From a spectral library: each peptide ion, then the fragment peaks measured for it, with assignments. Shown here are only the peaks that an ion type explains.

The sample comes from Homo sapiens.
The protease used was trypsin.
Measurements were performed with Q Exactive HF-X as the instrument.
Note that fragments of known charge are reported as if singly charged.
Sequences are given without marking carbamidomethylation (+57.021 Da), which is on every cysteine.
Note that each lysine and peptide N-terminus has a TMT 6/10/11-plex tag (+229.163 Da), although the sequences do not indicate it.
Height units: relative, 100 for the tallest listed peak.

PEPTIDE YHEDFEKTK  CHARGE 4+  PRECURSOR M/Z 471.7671
102.055 24 E immonium
110.071 100 H immonium
120.081 23 F immonium
136.076 6 Y immonium
230.170 81 cleaved tag
267.109 9 int. HE
365.238 16 a1
376.275 42 y1
393.233 54 b1
477.323 19 y2
502.297 98 a2
530.292 67 b2
631.339 7 a3
659.334 17 b3
756.351 5 b4-H2O
774.361 68 b4
834.580 29 y3
945.612 6 y4-H2O
963.623 33 y4
1110.692 46 y5
1225.718 35 y6
1354.762 17 y7
Conf.: 0.99

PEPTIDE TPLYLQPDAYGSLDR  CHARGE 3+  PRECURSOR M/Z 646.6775
101.071 18 Q immonium
136.076 69 Y immonium
175.119 39 y1
230.170 61 cleaved tag
284.124 21 int. PDA
303.222 8 a1
331.217 39 b1
513.360 19 a3
541.355 88 b3
547.283 25 y5
676.424 30 a4
704.419 100 b4
710.347 16 y6
781.384 45 y7
817.503 19 b5
896.411 18 y8
993.463 65 y9
1104.495 8 y10-NH3
Conf.: 0.99

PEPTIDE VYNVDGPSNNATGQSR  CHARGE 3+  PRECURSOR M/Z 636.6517
101.071 5 Q immonium
136.076 6 Y immonium
155.082 6 int. GP
158.092 5 y1-NH3
175.119 16 y1
186.088 4 int. NA
230.170 60 cleaved tag
245.125 6 y2-NH3
262.151 9 y2
301.244 29 a1
329.239 56 b1
390.210 4 y3
413.178 5 int. PSNN
447.231 31 y4
492.302 34 b2
548.279 57 y5
578.350 10 a3
606.346 100 b3
619.317 37 y6
677.419 12 a4
705.414 30 b4
716.333 5 y7-NH3
733.359 20 y7
820.441 47 b5
830.375 7 y8-NH3
847.401 16 y8
877.463 42 b6
917.408 8 y9-NH3
934.434 20 y9
1031.484 6 y10
1043.536 4 b8-H2O
1088.507 5 y11
Conf.: 0.99

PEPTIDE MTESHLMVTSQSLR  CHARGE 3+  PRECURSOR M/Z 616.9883
110.071 96 H immonium
158.092 7 y1-NH3
175.119 38 y1
230.170 100 cleaved tag
590.326 11 y5
591.300 30 b3
650.338 8 a4
660.322 17 b4-H2O
678.333 73 b4
691.373 29 y6
787.397 54 a5
790.442 31 y7
797.381 22 b5-H2O
815.391 75 b5
921.481 43 y8
928.475 14 b6
1034.562 19 y9
Conf.: 0.98

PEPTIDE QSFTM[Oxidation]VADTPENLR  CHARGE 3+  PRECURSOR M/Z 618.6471
102.055 11 E immonium
120.081 21 F immonium
158.093 7 y1-NH3
175.119 44 y1
230.170 77 cleaved tag
341.146 9 int. PEN
358.230 10 b1
402.246 13 y3
445.261 23 b2
564.335 9 a3
592.330 27 b3
628.342 64 y5
675.367 100 b4-H2O
693.377 42 b4
729.390 43 y6
776.415 15 b5-CH4SO
822.402 25 b5-H2O
840.413 40 b5
844.417 39 y7
915.454 25 y8
1014.523 9 y9
Conf.: 0.99

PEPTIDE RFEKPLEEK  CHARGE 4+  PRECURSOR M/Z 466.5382
102.055 13 E immonium
120.081 12 F immonium
193.639 5 b1++
230.170 100 cleaved tag
376.276 33 y1
487.309 5 y2-H2O
505.318 24 y2
505.345 6 a2
516.313 15 b2-NH3
601.387 4 y6++
616.352 11 y3-H2O
634.359 23 y3
634.387 23 a3
645.355 10 b3-NH3
662.382 32 b3
747.445 9 y4
844.495 18 y5
991.646 5 a4
1002.614 41 b4-NH3
1019.638 5 b4
1212.750 5 b6-NH3
1487.862 4 b8
1863.130 24 prec
Conf.: 0.99